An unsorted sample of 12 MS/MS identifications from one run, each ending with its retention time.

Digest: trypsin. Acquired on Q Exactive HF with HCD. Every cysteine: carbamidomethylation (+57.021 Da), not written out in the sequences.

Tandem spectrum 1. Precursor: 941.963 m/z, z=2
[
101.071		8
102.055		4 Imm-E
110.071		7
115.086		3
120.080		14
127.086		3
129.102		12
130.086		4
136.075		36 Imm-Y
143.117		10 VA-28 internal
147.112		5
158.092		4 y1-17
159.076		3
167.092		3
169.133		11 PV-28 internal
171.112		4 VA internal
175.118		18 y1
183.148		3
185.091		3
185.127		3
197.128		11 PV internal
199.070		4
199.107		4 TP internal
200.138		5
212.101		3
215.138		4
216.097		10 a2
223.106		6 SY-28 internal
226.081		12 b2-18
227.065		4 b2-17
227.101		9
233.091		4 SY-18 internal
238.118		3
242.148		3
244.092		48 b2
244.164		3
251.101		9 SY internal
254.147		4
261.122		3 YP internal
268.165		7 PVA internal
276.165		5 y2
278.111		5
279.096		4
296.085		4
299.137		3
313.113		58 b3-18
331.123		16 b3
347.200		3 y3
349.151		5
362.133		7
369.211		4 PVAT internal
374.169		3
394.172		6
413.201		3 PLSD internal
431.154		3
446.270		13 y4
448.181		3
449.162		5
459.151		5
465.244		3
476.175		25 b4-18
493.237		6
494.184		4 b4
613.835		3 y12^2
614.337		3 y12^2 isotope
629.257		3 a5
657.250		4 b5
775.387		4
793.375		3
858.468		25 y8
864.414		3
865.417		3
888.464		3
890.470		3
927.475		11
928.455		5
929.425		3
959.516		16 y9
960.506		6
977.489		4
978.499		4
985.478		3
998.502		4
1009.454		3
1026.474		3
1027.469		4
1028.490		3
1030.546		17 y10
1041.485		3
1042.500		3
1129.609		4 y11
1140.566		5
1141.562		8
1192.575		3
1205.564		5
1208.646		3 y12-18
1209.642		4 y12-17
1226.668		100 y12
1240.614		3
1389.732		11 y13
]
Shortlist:
1. NESYYPVATPLSDVATR (almost certain)
Retention time: 19.2 min

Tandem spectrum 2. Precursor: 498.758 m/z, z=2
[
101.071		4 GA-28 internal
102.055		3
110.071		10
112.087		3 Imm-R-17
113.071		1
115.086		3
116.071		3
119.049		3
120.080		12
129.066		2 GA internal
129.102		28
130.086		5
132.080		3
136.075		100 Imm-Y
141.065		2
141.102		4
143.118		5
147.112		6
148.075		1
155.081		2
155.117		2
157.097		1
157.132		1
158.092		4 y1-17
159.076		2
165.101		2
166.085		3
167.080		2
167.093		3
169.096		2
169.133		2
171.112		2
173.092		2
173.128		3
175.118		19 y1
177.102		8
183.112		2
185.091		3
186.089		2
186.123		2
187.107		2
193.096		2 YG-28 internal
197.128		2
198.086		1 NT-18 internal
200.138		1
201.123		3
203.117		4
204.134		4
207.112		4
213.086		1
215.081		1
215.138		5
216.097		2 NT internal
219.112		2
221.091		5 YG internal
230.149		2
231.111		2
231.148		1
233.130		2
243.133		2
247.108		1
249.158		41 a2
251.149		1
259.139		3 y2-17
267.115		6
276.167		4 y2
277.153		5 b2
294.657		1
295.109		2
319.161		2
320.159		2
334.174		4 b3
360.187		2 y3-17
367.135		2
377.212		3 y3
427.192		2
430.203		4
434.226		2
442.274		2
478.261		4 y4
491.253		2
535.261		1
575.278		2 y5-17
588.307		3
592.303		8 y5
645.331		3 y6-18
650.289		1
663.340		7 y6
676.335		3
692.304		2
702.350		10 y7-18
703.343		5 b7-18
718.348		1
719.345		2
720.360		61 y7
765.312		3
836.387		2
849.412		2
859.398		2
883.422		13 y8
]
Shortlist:
1. LYGANTTTR (almost certain)
Retention time: 10.2 min

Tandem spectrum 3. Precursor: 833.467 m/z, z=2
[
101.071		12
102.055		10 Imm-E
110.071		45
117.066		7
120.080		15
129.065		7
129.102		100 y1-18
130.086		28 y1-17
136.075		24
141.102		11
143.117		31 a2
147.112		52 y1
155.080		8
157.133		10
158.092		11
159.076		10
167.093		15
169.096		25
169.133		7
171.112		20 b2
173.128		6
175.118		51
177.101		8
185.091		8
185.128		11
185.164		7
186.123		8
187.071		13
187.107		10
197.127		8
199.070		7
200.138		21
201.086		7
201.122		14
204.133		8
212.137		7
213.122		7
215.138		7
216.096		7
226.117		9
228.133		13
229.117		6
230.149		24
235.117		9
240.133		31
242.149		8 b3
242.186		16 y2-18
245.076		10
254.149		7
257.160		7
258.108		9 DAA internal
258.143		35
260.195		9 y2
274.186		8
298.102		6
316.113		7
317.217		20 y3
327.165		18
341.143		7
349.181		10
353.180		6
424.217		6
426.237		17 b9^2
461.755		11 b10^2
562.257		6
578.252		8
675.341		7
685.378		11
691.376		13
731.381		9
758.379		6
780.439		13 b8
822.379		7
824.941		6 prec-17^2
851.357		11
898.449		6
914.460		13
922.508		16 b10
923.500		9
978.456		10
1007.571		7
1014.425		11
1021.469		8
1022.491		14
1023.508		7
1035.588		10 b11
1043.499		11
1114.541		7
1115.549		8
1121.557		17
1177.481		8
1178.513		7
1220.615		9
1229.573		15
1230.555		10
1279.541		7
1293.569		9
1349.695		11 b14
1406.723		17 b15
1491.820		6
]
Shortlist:
1. VAARPAVDAALNAEGLK (almost certain)
Retention time: 15.5 min

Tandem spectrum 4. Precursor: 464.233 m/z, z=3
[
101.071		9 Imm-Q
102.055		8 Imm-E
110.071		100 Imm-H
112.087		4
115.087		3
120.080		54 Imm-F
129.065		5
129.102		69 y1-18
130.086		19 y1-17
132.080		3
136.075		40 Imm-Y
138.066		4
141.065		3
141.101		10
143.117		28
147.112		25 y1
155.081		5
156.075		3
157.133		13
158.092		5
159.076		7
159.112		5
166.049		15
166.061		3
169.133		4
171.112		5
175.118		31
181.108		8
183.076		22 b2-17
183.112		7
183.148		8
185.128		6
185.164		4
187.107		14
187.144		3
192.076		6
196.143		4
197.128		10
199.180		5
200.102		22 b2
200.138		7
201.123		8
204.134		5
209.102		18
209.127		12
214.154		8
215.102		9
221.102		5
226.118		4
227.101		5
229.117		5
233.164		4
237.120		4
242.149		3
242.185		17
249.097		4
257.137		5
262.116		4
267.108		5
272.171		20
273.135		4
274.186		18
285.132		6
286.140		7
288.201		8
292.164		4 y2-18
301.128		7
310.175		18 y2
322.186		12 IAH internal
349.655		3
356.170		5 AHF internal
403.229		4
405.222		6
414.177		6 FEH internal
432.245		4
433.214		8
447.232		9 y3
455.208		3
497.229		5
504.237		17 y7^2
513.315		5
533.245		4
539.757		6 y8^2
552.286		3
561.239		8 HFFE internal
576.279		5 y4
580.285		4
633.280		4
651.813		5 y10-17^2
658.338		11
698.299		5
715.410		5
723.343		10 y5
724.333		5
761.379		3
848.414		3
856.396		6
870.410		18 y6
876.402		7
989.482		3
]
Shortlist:
1. AQIAHFFEHYK (almost certain)
Retention time: 15.1 min

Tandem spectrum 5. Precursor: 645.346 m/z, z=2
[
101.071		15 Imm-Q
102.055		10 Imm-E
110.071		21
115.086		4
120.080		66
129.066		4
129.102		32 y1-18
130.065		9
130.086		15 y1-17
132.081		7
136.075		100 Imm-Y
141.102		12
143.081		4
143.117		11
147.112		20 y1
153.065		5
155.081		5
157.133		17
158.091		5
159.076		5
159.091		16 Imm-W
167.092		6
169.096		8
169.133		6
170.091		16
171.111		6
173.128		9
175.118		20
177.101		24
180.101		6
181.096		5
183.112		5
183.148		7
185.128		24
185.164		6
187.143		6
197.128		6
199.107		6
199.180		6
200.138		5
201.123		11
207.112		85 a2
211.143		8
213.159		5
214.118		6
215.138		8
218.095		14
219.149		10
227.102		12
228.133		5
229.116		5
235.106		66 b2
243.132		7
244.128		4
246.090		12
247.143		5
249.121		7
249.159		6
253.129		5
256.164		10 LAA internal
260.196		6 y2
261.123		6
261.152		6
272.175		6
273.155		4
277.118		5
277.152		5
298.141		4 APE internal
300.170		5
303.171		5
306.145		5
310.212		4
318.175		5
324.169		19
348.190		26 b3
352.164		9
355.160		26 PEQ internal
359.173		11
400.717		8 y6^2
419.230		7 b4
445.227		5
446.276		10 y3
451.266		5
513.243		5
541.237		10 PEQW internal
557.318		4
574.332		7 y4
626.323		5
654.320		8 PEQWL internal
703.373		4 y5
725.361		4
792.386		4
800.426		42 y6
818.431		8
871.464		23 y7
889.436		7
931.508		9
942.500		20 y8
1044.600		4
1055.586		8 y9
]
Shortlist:
1. AYLAAPEQWLK (almost certain)
Retention time: 20.6 min

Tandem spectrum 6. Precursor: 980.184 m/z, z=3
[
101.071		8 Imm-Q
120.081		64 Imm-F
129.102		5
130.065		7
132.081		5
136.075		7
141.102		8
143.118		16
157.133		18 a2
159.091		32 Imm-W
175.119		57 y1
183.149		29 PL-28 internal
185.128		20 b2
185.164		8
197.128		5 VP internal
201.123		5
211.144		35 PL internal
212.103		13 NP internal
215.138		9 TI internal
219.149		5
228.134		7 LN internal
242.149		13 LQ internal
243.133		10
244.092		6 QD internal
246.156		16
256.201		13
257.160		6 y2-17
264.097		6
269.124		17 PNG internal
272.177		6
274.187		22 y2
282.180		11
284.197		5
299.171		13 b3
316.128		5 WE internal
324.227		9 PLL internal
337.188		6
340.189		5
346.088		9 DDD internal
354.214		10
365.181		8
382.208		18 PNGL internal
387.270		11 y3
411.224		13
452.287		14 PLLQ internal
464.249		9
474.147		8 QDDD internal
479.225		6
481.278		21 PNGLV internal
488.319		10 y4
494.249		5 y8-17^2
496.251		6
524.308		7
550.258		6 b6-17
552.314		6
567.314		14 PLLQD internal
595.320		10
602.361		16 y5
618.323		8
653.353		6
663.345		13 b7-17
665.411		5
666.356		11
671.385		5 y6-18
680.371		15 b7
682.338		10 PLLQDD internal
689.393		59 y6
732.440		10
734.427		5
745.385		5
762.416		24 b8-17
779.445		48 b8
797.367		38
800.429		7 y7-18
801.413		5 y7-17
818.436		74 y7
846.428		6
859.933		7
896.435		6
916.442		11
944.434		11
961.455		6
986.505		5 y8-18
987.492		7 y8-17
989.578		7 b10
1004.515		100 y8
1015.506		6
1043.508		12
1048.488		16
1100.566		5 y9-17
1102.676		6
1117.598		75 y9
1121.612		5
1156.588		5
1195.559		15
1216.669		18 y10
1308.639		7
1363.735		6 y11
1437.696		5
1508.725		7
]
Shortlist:
1. ALNPNGLVPLLQDDDFVLWESNTIVR (almost certain)
Retention time: 28.2 min

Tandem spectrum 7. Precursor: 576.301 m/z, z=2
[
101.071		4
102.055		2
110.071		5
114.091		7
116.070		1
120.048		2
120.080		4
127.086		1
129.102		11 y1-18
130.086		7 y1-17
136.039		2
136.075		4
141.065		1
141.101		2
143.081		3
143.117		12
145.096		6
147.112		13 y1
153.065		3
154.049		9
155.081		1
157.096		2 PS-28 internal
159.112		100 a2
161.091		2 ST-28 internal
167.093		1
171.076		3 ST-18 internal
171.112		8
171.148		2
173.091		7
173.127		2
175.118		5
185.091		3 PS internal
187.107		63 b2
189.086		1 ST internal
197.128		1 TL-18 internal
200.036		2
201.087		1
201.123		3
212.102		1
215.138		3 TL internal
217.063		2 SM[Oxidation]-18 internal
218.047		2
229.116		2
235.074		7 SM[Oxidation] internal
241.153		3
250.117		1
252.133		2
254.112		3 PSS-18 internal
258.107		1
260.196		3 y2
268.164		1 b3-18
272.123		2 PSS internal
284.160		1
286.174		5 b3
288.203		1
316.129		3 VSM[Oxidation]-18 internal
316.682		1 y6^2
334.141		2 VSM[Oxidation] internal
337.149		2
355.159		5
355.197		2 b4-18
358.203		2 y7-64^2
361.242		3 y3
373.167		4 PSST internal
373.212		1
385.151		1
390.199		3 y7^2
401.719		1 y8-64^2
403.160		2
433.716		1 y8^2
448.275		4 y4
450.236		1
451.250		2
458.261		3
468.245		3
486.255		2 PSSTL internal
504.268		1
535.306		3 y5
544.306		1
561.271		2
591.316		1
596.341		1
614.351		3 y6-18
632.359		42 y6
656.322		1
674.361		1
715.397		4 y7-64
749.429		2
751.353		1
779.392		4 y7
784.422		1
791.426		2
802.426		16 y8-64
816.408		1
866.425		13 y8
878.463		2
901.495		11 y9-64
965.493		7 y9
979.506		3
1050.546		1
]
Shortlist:
1. SVVSM[Oxidation]PSSTLK (almost certain)
Retention time: 11.9 min

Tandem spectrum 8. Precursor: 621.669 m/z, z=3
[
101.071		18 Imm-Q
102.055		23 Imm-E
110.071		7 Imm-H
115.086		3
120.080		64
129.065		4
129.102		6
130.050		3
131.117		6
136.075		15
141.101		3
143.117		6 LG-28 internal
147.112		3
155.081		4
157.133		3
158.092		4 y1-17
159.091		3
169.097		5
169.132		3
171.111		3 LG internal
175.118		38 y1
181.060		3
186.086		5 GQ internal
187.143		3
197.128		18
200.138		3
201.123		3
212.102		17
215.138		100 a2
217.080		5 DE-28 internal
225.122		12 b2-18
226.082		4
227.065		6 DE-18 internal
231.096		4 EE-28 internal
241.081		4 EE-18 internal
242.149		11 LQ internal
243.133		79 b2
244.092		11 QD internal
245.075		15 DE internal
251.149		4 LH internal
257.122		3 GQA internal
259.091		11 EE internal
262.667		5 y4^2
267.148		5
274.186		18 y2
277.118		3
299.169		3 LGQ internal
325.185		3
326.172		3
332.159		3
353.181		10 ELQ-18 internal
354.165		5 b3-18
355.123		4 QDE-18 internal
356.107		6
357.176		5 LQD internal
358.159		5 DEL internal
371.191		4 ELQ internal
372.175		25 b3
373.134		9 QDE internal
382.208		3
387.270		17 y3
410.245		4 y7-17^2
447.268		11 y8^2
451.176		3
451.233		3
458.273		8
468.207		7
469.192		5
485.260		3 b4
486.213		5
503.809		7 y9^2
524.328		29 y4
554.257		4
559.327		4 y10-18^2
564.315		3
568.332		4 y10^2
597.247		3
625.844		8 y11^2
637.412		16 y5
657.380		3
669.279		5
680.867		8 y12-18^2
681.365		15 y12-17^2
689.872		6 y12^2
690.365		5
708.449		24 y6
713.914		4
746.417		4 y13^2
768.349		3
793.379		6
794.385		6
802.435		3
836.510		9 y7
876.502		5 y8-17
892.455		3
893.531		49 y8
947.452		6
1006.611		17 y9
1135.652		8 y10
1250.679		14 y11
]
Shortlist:
1. LEELQDELGQALHIVR (almost certain)
Retention time: 22.7 min

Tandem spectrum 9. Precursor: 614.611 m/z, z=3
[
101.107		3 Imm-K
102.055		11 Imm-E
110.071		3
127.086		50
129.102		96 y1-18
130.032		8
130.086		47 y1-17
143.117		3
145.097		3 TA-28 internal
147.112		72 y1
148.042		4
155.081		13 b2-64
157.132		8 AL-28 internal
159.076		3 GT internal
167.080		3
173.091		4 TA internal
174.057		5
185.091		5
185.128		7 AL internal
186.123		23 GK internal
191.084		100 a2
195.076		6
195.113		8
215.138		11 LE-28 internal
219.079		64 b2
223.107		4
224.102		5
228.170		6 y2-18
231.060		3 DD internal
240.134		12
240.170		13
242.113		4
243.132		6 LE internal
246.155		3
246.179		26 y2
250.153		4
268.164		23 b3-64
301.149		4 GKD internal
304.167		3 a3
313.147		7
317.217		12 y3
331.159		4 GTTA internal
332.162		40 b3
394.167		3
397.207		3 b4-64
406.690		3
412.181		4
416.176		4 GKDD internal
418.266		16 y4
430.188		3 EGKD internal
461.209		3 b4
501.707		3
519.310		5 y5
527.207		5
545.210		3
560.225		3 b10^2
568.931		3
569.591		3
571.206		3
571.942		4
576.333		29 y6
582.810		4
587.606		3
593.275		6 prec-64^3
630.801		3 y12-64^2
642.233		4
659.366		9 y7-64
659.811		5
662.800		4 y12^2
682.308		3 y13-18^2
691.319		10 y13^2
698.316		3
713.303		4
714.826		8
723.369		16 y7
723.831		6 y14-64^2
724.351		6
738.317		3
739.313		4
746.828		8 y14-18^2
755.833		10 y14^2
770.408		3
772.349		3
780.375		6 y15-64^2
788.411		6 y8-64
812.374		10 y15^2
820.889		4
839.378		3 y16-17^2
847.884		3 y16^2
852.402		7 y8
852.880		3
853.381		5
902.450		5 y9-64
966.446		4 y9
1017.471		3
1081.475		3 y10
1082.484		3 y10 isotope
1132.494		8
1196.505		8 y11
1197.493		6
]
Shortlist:
1. M[Oxidation]ALEGKDDNEM[Oxidation]GTTAVK (almost certain)
Retention time: 9.0 min

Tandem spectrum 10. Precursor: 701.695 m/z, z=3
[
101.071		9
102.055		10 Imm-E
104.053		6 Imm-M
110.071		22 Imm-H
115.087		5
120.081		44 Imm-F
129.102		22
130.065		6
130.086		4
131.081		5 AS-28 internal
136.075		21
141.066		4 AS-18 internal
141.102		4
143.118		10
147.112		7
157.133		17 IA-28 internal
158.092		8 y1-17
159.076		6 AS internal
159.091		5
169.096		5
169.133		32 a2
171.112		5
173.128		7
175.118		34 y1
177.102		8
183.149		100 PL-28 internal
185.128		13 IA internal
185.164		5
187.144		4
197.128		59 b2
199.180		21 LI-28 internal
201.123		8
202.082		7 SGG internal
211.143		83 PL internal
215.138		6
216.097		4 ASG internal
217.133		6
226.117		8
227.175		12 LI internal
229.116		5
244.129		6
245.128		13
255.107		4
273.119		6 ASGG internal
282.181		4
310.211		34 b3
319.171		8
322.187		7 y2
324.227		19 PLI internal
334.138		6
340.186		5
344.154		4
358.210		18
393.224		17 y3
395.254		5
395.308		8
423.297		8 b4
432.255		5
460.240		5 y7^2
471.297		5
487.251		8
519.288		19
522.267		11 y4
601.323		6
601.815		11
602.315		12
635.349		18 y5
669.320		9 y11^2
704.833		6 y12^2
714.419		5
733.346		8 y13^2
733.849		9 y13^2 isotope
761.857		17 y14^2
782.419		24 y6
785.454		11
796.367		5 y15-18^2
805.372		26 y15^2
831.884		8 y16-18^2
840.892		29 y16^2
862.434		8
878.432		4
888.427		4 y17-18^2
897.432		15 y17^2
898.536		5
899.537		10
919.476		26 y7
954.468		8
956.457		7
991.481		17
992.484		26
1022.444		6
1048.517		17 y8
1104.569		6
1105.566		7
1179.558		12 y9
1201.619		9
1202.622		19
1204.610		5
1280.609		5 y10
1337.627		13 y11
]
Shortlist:
1. VPLIASGGAGTMEHFLEAFR (almost certain)
Retention time: 26.0 min

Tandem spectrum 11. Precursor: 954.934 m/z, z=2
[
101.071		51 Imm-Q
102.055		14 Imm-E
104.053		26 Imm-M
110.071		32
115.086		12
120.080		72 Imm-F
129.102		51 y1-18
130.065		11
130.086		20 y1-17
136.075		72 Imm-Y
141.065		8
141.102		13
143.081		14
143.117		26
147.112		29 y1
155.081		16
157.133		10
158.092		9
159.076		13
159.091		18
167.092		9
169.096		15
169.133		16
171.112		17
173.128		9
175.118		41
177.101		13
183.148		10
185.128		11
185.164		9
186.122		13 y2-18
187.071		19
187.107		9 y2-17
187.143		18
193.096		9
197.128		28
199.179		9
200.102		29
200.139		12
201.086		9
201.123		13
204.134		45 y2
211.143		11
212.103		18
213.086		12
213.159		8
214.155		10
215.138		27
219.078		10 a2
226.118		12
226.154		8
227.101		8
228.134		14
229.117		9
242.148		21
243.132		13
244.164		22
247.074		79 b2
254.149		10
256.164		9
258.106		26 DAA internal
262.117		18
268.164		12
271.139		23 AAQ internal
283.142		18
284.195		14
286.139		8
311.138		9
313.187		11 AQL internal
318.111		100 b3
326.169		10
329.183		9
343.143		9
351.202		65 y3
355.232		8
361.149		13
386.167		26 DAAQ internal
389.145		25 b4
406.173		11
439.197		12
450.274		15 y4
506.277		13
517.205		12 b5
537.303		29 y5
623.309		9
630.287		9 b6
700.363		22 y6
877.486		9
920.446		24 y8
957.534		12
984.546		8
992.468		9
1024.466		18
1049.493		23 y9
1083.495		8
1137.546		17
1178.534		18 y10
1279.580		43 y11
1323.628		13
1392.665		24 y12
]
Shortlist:
1. MDAAQLTEEGYYSVFGK (almost certain)
Retention time: 24.2 min

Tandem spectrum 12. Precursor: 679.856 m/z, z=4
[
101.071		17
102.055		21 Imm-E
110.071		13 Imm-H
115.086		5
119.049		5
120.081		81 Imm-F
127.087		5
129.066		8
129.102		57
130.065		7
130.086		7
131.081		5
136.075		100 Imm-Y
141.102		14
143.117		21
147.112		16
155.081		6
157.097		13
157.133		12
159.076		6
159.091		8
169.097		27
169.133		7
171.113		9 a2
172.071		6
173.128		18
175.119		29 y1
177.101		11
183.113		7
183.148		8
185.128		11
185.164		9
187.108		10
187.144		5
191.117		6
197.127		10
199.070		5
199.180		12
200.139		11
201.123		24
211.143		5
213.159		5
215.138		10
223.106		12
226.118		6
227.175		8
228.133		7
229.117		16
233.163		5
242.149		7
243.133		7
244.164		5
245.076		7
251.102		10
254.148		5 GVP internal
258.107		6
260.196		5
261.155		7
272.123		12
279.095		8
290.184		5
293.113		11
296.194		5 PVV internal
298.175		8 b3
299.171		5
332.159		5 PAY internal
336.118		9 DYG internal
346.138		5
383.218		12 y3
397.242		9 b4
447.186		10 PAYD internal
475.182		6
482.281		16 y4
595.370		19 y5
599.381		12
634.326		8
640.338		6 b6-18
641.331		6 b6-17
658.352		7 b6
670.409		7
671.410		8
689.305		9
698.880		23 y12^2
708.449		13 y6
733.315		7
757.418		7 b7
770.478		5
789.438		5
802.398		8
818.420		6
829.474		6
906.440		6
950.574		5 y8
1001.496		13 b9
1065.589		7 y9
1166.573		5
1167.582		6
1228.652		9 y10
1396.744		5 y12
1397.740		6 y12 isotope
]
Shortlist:
1. TPVVFNVEDYGVPAYDELIIVAHR (almost certain)
Retention time: 26.0 min